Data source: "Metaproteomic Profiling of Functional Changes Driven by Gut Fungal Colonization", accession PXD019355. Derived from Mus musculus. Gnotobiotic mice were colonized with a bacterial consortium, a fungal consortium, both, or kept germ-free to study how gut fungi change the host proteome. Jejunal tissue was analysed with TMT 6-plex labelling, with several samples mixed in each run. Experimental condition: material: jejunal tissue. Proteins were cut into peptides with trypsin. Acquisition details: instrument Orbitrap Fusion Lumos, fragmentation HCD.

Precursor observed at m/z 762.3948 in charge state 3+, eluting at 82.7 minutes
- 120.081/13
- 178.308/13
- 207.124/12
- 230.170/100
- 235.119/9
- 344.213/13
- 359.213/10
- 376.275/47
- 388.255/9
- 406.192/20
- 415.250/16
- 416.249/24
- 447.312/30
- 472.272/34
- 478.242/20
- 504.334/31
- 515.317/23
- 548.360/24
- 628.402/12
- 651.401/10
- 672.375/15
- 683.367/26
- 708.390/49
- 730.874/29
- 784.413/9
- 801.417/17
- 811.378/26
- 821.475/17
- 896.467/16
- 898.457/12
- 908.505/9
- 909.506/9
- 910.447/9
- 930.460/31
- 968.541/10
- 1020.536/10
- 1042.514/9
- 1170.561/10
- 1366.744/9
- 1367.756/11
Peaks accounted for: 120.081 F immonium; 230.170 whole tag; 344.213 b1; 376.275 y1; 415.250 b2; 447.312 y2; 472.272 b3; 548.360 y3; 683.367 b5; 708.390 y4; 784.413 b6; 821.475 y5; 898.457 b7; 968.541 y6; 1042.514 b9; 1170.561 b10
Candidates, best first: {"(+229.16)-NAGPNTNGSQFFIC(+57.02)TAK(+229.16)": 0.99}
Precursor mass error: -2.2 ppm
Matched intensity: 52%
Measured neutral mass: 2284.163 Da
Residues whose order the peaks leave open: P4-N5, G8-S9